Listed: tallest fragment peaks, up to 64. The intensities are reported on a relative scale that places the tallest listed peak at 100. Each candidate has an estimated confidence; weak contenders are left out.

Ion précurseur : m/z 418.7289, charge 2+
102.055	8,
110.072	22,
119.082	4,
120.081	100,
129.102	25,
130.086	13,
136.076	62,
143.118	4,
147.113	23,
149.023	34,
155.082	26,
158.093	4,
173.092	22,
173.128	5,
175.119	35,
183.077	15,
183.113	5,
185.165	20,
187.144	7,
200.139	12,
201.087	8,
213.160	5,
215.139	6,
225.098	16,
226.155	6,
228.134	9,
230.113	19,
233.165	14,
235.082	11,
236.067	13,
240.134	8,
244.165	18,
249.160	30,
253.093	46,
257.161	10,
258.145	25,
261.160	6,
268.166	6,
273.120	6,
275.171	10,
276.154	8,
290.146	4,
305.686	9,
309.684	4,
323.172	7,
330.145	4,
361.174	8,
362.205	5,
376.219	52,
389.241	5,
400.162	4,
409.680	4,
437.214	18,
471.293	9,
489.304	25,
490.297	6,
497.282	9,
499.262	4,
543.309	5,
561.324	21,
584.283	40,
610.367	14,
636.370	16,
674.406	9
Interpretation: EAFLTQK, probability 99%
Formula: C38H61N9O12
Order taken from the database: E1-A2
Marked peaks: 147.113 (y1+), 275.171 (y2+), 376.219 (y3+), 489.304 (y4+), 636.370 (y5+), 201.087 (b2+), 129.102 (y1-H2O+), 130.086 (y1-NH3+), 257.161 (y2-H2O+), 258.145 (y2-NH3+), 471.293 (y4-H2O+), 309.684 (y5-H2O++), 183.077 (b2-H2O+), 330.145 (b3-H2O+), 102.055 (a1+), 173.092 (a2+), 362.205 (internal-FLT), 120.081 (imm. F)

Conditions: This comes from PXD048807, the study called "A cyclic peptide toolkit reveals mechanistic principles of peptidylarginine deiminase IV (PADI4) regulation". The sample was taken from Mus musculus. Proteins were proteolysed with trypsin. Instrument: Q Exactive (fragmentation by HCD).